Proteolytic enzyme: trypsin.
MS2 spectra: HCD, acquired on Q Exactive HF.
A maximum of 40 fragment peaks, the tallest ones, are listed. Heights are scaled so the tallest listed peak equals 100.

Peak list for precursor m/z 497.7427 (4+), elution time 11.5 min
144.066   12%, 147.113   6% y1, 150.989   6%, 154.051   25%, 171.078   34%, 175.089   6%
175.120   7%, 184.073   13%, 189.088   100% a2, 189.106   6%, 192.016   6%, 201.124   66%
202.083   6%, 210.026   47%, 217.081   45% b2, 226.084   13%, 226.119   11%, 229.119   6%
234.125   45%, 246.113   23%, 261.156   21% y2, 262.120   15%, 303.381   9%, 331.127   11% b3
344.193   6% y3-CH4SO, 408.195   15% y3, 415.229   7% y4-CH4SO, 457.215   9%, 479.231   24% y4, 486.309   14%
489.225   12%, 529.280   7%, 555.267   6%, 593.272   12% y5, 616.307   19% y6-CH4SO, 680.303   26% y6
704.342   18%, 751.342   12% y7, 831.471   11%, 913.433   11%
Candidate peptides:
  SENFSSKTKDLASNAM(+15.99)NK (confidence 0.99)
PTMs: oxidation on M16; Chemical formula: C81H134N24O32S; Theoretical neutral mass: 1986.9317 Da; Precursor mass error: +5.0 ppm; Intensity explained: 41%; Cleavages seen: 9 of 17; Neutral mass: 1986.942 Da